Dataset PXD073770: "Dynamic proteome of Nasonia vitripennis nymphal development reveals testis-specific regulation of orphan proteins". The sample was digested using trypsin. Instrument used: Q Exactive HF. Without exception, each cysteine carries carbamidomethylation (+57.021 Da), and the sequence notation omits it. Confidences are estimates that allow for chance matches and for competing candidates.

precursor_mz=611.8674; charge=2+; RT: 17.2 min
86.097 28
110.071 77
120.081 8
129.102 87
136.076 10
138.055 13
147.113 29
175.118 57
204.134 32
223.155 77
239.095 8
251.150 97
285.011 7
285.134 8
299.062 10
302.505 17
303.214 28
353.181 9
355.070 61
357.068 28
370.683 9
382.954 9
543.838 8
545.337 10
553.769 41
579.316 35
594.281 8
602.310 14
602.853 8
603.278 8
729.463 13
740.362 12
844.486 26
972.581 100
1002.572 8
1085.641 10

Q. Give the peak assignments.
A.
- y1, 175.118
- y2, 303.214
- y4, 545.337
- y6, 729.463
- y7, 844.486
- y8, 972.581
- b2, 251.150
- a2, 223.155
- imm L/I, 86.097
- imm H, 110.071

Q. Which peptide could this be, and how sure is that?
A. HLKDALIEKR
Estimated confidence: 99%